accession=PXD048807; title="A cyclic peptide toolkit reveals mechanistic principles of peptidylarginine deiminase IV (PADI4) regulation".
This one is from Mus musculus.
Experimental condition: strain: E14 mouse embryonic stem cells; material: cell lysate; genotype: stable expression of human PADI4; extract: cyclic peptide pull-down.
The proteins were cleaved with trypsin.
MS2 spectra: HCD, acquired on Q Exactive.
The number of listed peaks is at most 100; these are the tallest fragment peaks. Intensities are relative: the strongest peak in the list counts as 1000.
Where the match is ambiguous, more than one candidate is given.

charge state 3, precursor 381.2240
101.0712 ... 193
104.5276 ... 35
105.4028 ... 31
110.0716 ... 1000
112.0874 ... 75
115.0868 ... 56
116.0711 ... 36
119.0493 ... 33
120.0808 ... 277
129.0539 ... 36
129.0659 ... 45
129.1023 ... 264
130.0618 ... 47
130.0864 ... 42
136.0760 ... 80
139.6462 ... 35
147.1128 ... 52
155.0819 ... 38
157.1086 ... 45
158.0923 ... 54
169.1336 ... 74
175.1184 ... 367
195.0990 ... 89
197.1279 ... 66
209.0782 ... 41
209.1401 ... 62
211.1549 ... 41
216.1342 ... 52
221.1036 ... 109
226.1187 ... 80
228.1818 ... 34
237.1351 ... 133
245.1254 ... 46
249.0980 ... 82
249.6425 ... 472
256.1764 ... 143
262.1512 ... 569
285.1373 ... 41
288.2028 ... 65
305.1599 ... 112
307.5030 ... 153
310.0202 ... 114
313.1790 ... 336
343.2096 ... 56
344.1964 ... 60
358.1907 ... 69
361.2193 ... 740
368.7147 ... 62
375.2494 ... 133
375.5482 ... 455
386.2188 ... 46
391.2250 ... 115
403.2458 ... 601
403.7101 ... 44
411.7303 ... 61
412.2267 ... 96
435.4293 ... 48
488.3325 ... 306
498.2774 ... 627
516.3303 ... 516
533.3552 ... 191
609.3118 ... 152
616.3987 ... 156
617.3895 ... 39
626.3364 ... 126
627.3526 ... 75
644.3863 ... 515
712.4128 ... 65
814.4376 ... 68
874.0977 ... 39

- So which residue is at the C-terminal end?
  Arginine, R.

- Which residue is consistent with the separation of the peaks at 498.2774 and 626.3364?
  Difference 128.0590, in line with glutamine (Q) (residue mass 128.0586).

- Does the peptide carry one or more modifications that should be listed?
  The answer is no.

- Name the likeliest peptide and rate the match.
  RVFLQHVSR (99%)

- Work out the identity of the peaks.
  101.0712 -> imm Q, 110.0716 -> imm H, 112.0874 -> imm R-NH3, 120.0808 -> b(2)-NH3^2, 157.1086 -> y(1)-H2O, 158.0923 -> y(1)-NH3, 175.1184 -> y(1), 209.1401 -> int. HV-CO, 228.1818 -> a(2), 237.1351 -> int. HV, 245.1254 -> y(2)-NH3, 249.6425 -> y(4)^2, 256.1764 -> b(2), 262.1512 -> y(2), 305.1599 -> y(5)-NH3^2, 343.2096 -> y(3)-H2O, 344.1964 -> y(3)-NH3, 361.2193 -> y(3), 375.2494 -> a(3), 375.5482 -> precursor-NH3^3, 386.2188 -> b(3)-NH3, 391.2250 -> b(6)^2, 403.2458 -> b(3), 488.3325 -> a(4), 498.2774 -> y(4), 516.3303 -> b(4), 609.3118 -> y(5)-NH3, 626.3364 -> y(5), 644.3863 -> b(5)

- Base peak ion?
  Peak at m/z 110.0716, assigned imm H: the immonium ion of histidine.

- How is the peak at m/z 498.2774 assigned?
  Peak m/z 498.2774 -> y(4): the last 4 residues (HVSR), charge 1+.

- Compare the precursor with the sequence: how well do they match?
  -1.3 ppm, based on a calculated m/z of 381.2245.

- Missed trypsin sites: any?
  Cleavage was missed after R1, for a total of 1.